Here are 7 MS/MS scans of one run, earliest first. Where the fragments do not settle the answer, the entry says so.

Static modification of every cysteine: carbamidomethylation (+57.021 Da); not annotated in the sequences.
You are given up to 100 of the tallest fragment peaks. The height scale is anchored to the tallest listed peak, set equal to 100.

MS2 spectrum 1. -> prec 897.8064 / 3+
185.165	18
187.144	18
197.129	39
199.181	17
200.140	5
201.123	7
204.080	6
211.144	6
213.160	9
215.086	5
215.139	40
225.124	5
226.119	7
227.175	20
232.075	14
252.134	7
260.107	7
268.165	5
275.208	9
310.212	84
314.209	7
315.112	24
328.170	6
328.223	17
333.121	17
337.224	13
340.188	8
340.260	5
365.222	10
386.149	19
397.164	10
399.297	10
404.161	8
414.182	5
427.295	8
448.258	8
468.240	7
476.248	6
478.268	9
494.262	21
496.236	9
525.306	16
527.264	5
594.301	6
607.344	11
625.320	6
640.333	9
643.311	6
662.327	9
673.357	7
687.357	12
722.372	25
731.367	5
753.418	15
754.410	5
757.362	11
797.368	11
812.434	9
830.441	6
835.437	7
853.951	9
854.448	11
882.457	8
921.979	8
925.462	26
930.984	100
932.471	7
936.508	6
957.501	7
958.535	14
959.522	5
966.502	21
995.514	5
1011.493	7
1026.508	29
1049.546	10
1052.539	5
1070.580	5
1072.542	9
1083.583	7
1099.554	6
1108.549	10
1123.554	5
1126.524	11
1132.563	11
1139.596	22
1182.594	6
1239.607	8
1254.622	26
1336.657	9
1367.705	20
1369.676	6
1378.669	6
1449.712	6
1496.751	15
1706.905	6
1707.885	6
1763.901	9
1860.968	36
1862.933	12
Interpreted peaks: {"y2": 275.208, "y4": 525.306, "y5": 640.333, "y6": 753.418, "y8": 925.462, "y9": 1026.508, "y10": 1139.596, "y11": 1254.622, "y12": 1367.705, "y13": 1496.751, "y15": 1706.905, "y15²⁺": 853.951, "y16": 1763.901, "y16²⁺": 882.457, "y17": 1860.968, "y17²⁺": 930.984, "y18²⁺": 966.502, "y20²⁺": 1052.539, "y21²⁺": 1132.563, "b2": 215.139, "b3": 328.223, "b4": 427.295, "b8": 830.441, "y17-H2O²⁺": 921.979, "y18-H2O²⁺": 957.501, "y21-H2O²⁺": 1123.554, "b2-H2O": 197.129, "b3-H2O": 310.212, "b8-H2O": 812.434, "a2": 187.144, "a4": 399.297, "int(LV-CO)": 185.165, "int(CA-CO)": 204.080, "int(PL)": 211.144, "int(LV)": 213.160, "int(APG)": 226.119, "int(CA)": 232.075, "int(PGP)": 252.134, "int(VC)": 260.107, "int(GPL)": 268.165, "int(TLV)": 314.209, "int(CAT-H2O)": 315.112, "int(CAT)": 333.121, "int(PLE)": 340.188, "int(CATA)": 404.161, "int(PGPLE)": 494.262, "int(PGPLEL)": 607.344, "y15²⁺ 13C": 854.448}
Top hit: LTLVCATAPGPLELDLTGDLDSYKK via the M+1 peak (confidence 0.99)
PTMs: only the fixed ones

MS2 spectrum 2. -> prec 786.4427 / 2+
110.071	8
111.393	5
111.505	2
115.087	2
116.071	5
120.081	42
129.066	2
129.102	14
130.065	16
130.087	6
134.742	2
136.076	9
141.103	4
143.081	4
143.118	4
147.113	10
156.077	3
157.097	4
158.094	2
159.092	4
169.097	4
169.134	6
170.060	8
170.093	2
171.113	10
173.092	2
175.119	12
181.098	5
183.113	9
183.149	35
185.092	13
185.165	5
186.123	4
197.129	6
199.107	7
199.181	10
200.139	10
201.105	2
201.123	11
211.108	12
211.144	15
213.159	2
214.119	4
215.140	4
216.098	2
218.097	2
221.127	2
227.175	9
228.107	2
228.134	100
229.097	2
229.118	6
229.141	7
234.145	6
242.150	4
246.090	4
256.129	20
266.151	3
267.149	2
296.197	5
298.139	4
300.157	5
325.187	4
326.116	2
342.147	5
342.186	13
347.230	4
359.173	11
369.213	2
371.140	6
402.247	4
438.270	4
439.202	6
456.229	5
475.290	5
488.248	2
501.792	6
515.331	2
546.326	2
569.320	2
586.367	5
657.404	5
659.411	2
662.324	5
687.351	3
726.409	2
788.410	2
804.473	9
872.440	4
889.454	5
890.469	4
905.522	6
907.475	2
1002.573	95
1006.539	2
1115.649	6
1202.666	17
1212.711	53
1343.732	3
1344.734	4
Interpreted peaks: {"y1": 175.119, "y3": 402.247, "y4": 515.331, "y5": 586.367, "y6": 657.404, "y7": 804.473, "y8": 905.522, "y9": 1002.573, "y9²⁺": 501.792, "y10": 1115.649, "y11": 1212.711, "b2": 228.134, "b3": 359.173, "b4": 456.229, "y1-NH3": 158.094, "b2-NH3": 211.108, "b3-NH3": 342.147, "b4-NH3": 439.202, "a2": 200.139, "int(AA-CO)": 115.087, "int(AA)": 143.081, "int(PT-CO)": 171.113, "int(PT-H2O)": 181.098, "int(PI-CO)": 183.149, "int(PT)": 199.107, "int(PI)": 211.144, "int(NM-CO)": 218.097, "int(NM)": 246.090, "int(MPI)": 342.186, "int(PTFAA)": 488.248, "F immonium": 120.081}
Top hit: INMPIPTFAALNLR via the M+1 peak (confidence 0.99)
PTMs: none

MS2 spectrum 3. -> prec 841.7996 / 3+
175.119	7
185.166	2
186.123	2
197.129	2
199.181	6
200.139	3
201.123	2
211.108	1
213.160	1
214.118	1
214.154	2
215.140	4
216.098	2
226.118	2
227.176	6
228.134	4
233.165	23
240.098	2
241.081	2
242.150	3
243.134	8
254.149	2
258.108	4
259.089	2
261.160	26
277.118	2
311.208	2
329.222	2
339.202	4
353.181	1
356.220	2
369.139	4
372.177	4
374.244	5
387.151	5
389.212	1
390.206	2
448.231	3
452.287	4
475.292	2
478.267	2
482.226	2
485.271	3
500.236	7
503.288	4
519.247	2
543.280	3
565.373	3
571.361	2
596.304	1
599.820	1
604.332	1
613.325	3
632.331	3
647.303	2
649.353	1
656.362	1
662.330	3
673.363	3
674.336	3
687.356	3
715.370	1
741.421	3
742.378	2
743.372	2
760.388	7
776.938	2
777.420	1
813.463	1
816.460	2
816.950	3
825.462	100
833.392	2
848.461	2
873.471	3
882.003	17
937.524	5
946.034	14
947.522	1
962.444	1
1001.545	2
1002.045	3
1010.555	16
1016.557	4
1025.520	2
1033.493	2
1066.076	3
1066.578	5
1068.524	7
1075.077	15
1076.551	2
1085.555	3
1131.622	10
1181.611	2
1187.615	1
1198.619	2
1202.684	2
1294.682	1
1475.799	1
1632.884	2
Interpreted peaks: {"y1": 175.119, "y3": 448.231, "y5": 674.336, "y9": 1085.555, "y9²⁺": 543.280, "y10²⁺": 599.820, "y11²⁺": 656.362, "y13²⁺": 741.421, "y14²⁺": 776.938, "y15²⁺": 825.462, "y16²⁺": 882.003, "y17²⁺": 946.034, "y18²⁺": 1010.555, "y19²⁺": 1075.077, "y20²⁺": 1131.622, "b2": 261.160, "b3": 374.244, "b4": 503.288, "b5": 632.331, "b6": 760.388, "b7": 873.471, "y9-NH3": 1068.524, "y10-NH3": 1181.611, "y11-NH3": 1294.682, "y15-NH3": 1632.884, "y15-H2O²⁺": 816.460, "y15-NH3²⁺": 816.950, "y17-NH3²⁺": 937.524, "y18-H2O²⁺": 1001.545, "y18-NH3²⁺": 1002.045, "y19-H2O²⁺": 1066.076, "b4-H2O": 485.271, "b6-H2O": 742.378, "a2": 233.165, "a4": 475.292, "a5": 604.332, "int(LL-CO)": 199.181, "int(QI-CO)": 214.154, "int(LE-CO)": 215.140, "int(PAG)": 226.118, "int(LL)": 227.176, "int(EQ-H2O)": 240.098, "int(QI)": 242.150, "int(LE)": 243.134, "int(EQ)": 258.108, "int(QIP)": 339.202, "int(LLE)": 356.220, "int(EEQ-H2O)": 369.139, "int(LEE)": 372.177, "int(EEQ)": 387.151, "int(PAGLL)": 452.287, "int(LEEQ)": 500.236, "int(PAGLLL)": 565.373, "y19-H2O²⁺ 13C": 1066.578}
Top hit: FLLEEQIPAGLLLPASRPELCR via the M+1 peak (confidence 0.99)
PTMs: only the fixed ones

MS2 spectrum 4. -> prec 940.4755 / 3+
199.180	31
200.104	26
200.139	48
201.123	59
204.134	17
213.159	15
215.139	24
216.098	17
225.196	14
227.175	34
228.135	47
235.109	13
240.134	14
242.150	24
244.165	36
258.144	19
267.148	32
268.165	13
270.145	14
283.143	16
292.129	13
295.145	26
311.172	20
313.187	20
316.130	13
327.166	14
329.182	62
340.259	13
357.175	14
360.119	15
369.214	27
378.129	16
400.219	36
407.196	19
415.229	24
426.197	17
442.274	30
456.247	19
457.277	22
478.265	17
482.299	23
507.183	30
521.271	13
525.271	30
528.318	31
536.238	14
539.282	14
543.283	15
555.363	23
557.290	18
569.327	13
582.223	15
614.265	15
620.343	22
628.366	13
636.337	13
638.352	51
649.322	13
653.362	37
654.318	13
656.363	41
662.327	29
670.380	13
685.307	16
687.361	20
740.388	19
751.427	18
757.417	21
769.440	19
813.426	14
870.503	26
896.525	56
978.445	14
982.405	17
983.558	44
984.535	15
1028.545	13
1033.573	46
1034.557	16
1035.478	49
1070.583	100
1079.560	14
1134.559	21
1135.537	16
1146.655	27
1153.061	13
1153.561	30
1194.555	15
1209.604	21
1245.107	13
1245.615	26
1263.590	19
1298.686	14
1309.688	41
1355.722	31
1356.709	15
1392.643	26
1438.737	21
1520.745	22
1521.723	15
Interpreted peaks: {"y3": 407.196, "y4": 536.238, "y5": 649.322, "y9": 1035.478, "y11": 1263.590, "y12": 1392.643, "y20²⁺": 1153.061, "y21²⁺": 1209.604, "b2": 201.123, "b3": 329.182, "b4": 400.219, "b9": 984.535, "y2-H2O": 258.144, "b3-H2O": 311.172, "y20²⁺ 13C": 1153.561}
Top hit: TVQALTQEIEALKEEVGNSQLEMEK via the M+2 peak (confidence 0.95) / TVQALTQ[Deamidated]EIEALKEEVGNSQLEMEK via the M+1 peak (confidence 0.05)
The extra dalton could be deamidation or an isotope peak.
PTMs: none

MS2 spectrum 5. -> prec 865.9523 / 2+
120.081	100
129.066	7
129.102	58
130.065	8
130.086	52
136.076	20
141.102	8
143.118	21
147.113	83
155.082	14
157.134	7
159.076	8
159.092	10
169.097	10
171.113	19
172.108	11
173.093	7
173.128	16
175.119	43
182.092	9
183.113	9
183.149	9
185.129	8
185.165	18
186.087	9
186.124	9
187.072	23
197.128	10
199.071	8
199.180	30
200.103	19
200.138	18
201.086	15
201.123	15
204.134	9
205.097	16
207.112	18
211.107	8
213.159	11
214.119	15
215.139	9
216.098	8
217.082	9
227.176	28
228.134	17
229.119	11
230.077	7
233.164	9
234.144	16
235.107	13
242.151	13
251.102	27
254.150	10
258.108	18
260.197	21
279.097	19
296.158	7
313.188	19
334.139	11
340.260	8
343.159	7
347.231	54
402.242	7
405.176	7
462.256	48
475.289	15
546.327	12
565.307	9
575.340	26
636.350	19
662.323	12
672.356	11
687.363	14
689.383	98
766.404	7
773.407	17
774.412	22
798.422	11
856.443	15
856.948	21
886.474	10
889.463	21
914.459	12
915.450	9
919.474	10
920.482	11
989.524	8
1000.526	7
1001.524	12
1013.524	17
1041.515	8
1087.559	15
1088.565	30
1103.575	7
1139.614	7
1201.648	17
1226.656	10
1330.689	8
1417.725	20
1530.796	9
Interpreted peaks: none made
Top hit: none found

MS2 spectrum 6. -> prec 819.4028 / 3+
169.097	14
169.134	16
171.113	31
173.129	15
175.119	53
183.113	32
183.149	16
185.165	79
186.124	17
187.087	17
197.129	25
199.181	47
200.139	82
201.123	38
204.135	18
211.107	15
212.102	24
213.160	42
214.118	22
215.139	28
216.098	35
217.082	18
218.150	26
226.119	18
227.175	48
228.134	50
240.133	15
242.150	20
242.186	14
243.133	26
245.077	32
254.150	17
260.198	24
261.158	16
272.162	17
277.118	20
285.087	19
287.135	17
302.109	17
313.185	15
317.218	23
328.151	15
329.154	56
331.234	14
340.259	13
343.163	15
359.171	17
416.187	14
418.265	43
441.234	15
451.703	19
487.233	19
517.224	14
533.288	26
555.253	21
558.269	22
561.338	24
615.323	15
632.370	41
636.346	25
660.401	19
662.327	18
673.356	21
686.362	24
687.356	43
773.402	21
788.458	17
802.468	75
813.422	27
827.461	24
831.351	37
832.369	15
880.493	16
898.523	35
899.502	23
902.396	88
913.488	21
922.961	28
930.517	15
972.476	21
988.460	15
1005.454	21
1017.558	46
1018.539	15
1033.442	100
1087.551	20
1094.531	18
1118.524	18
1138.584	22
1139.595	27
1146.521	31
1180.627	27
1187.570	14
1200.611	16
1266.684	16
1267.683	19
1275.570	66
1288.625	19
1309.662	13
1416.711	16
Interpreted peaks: {"y2": 218.150, "y3": 317.218, "y4": 418.265, "y5": 533.288, "y6": 632.370, "y8": 802.468, "y9": 930.517, "y10": 1017.558, "y11": 1180.627, "y12": 1309.662, "b3": 329.154, "b5": 555.253, "b7": 831.351, "b7²⁺": 416.187, "b8": 902.396, "b8²⁺": 451.703, "b9": 1033.442, "b9²⁺": 517.224, "b10": 1146.521, "b11": 1275.570, "y2-H2O": 200.139, "y2-NH3": 201.123, "y9-NH3": 913.488, "a10": 1118.524, "int(TVA-H2O)": 254.150, "int(TVA)": 272.162}
Top hit: RGDPEFEAMLEYSQGIVDTVAK via the M+1 peak (confidence 0.99)
PTMs: none

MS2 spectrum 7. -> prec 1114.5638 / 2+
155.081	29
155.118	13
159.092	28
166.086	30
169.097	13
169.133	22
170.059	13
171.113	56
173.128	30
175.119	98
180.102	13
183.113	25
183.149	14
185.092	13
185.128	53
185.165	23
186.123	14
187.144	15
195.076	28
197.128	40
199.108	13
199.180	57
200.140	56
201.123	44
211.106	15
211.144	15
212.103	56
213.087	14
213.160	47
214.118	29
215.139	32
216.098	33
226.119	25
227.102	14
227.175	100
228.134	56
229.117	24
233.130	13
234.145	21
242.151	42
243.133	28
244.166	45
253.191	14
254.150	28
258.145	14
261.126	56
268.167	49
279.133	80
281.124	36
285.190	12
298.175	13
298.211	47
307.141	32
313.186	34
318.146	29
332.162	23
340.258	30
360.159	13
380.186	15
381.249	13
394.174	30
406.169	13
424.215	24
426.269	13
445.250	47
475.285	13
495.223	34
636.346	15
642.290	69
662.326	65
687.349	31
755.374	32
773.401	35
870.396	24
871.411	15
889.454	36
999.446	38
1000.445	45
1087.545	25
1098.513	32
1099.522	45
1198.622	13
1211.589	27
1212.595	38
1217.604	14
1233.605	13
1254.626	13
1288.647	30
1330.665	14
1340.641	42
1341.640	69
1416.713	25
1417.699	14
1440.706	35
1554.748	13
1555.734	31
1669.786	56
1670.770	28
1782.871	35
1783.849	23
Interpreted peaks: {"y2": 307.141, "y3": 394.174, "y4": 495.223, "y5": 642.290, "y6": 755.374, "y7": 870.396, "y8": 999.446, "y9": 1098.513, "y10": 1211.589, "y11": 1340.641, "y13": 1554.748, "y14": 1669.786, "y15": 1782.871, "b2": 185.128, "b3": 298.211, "b4": 445.250, "b4-CH4SO": 381.249, "y8 13C": 1000.445, "y9 13C": 1099.522, "y10 13C": 1212.595, "y11 13C": 1341.640}
Top hit: LALM[Oxidation]LN[Deamidated]DVELVEDIFTSCK via the M+1 peak (confidence 0.50) / LALM[Oxidation]LNDVELVEDIFTSCK via the M+2 peak (confidence 0.40)
The extra dalton could be deamidation or an isotope peak.

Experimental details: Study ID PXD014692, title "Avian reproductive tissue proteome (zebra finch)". Species sampled: Taeniopygia guttata. Experimental condition: run type: fraction series; extract: RIPA buffer protein extract, SDS-PAGE in-gel tryptic digest. The digestion used trypsin. For these measurements the instrument was Q Exactive and fragmentation was done by HCD.